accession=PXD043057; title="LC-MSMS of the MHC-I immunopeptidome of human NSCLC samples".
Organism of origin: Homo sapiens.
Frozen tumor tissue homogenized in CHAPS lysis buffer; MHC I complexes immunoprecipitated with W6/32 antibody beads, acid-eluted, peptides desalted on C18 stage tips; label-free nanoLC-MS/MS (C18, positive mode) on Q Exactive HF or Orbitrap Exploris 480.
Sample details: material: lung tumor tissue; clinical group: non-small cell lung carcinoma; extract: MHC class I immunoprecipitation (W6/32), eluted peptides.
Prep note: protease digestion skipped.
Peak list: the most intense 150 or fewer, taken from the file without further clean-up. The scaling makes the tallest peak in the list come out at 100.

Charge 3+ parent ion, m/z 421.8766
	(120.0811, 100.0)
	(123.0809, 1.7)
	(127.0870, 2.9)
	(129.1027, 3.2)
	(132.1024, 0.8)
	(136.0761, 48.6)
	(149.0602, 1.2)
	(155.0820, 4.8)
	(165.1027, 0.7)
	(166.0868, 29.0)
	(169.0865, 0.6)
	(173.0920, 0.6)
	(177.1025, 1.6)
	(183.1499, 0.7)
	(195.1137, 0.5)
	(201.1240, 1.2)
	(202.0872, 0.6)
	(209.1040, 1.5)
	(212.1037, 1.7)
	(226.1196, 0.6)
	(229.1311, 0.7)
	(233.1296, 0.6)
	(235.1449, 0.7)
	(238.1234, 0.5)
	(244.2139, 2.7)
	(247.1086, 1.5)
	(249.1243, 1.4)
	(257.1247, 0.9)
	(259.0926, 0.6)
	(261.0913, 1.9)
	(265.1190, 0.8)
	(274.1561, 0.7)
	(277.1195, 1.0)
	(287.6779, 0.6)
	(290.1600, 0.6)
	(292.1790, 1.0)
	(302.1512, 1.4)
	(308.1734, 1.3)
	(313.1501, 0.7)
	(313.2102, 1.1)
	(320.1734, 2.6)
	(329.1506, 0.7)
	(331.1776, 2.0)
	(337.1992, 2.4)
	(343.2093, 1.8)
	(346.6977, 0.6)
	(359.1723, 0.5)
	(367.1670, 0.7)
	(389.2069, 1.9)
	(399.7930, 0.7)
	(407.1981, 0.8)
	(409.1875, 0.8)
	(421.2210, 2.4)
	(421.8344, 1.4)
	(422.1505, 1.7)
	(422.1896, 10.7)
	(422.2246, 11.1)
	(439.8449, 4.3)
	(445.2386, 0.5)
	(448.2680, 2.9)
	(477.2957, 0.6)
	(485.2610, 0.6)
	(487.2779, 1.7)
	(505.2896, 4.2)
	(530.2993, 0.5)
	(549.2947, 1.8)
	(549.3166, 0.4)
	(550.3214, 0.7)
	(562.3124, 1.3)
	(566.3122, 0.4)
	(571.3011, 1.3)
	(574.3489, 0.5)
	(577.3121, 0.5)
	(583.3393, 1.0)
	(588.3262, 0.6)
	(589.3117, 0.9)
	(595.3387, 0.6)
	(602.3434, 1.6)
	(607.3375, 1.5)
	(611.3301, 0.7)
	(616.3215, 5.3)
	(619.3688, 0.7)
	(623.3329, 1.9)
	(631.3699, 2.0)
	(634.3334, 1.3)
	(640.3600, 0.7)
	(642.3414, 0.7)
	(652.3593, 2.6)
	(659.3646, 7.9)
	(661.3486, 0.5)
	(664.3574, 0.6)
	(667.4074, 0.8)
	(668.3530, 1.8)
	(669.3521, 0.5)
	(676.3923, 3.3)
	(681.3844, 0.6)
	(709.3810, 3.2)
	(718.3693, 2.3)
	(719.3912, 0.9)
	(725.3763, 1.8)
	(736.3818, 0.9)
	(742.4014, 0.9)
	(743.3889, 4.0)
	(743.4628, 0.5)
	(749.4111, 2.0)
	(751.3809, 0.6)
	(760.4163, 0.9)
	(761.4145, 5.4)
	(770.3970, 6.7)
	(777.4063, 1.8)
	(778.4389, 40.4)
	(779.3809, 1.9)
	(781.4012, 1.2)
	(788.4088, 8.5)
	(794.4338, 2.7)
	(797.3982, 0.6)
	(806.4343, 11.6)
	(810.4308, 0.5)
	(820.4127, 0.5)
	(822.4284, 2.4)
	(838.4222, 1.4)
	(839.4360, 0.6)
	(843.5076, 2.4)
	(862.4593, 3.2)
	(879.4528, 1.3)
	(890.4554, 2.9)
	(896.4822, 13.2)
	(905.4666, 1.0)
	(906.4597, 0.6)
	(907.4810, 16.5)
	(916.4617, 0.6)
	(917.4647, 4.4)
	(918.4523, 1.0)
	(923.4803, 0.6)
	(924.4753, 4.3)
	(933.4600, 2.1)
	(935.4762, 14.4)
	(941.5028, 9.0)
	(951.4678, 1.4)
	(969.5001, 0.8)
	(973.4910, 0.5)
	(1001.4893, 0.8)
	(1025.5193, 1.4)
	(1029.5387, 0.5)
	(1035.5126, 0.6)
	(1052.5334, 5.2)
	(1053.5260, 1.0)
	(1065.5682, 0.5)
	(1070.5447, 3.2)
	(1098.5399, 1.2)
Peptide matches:
- RYKGPGFEYF [99%]
Formula: C62H82N14O15 | Calculated mass: 1262.6084 Da | Matched intensity: 59% | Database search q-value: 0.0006 | From protein: Pseudouridylate synthase RPUSD2 (RPUSD2, Q8IZ73) | Position in protein: 522-531 | Taxon: Homo sapiens | Observed mass: 1262.608 Da | Residues the ladder does not order: R1-Y2
What each peak is: 166.0868 y1, 329.1506 y2, 320.1734 b2, 448.2680 b3, 505.2896 b4, 602.3434 b5, 659.3646 b6, 806.4343 b7, 935.4762 b8, 1098.5399 b9, 487.2779 b4-H2O, 642.3414 b6-NH3, 917.4647 b8-H2O, 918.4523 b8-NH3, 292.1790 a2, 477.2957 a4, 574.3489 a5, 631.3699 a6, 778.4389 a7, 907.4810 a8, 1070.5447 a9, 127.0870 int(GP-CO), 155.0820 int(GP), 212.1037 int(GPG), 249.1243 int(FE-CO), 277.1195 int(FE), 302.1512 int(PGF), 359.1723 int(GPGF), 120.0811 imm. F, 136.0761 imm. Y